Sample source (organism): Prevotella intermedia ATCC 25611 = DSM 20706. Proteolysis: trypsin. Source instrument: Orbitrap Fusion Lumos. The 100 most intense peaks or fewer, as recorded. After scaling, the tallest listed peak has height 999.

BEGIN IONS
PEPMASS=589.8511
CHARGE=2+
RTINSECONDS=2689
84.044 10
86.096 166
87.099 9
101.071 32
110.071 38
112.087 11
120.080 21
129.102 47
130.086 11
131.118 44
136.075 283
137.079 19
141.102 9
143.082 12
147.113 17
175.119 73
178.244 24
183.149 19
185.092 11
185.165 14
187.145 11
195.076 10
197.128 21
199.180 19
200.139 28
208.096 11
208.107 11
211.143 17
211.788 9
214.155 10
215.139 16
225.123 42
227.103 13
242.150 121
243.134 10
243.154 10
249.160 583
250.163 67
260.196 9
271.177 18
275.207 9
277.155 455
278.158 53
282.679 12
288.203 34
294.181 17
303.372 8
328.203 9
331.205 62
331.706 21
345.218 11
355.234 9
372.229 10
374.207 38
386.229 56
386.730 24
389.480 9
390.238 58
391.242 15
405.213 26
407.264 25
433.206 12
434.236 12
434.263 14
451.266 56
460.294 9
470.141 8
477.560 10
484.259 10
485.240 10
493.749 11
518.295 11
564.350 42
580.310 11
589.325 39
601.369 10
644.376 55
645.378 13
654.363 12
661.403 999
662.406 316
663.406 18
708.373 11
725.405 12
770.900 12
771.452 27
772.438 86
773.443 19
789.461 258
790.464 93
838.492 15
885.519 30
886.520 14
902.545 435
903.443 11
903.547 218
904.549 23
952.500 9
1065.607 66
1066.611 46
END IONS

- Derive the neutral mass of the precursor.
  A neutral mass of 1177.688 Da follows from (m/z − 1.00728) × 2.

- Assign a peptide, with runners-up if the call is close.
  LYLQPLYLR
Confidence in the match: 99%

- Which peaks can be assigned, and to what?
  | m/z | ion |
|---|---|
| 175.119 | y1 |
| 288.203 | y2 |
| 451.266 | y3 |
| 564.350 | y4 |
| 282.679 | y4++ |
| 661.403 | y5 |
| 331.205 | y5++ |
| 789.461 | y6 |
| 902.545 | y7 |
| 1065.607 | y8 |
| 277.155 | b2 |
| 390.238 | b3 |
| 518.295 | b4 |
| 271.177 | y2-NH3 |
| 434.236 | y3-NH3 |
| 644.376 | y5-NH3 |
| 772.438 | y6-NH3 |
| 885.519 | y7-NH3 |
| 372.229 | b3-H2O |
| 249.160 | a2 |
| 183.149 | internal PL-CO |
| 211.143 | internal PL |
| 214.155 | internal LQ-CO |
| 242.150 | internal LQ |
| 374.207 | internal PLY |
| 405.213 | internal YLQ |
| 84.044 | immonium Q-NH3 |
| 86.096 | immonium L/I |
| 101.071 | immonium Q |
| 112.087 | immonium R-NH3 |
| 136.075 | immonium Y |
| 87.099 | immonium L/I isotope |
| 137.079 | immonium Y isotope |
| 243.154 | internal LQ isotope |
| 250.163 | a2 isotope |
| 278.158 | b2 isotope |
| 331.706 | y5++ isotope |
| 391.242 | b3 isotope |
| 645.378 | y5-NH3 isotope |
| 662.406 | y5 isotope |
| 663.406 | y5 2nd isotope |
| 773.443 | y6-NH3 isotope |
| 790.464 | y6 isotope |
| 886.520 | y7-NH3 isotope |
| 903.547 | y7 isotope |
| 904.549 | y7 2nd isotope |
| 1066.611 | y8 isotope |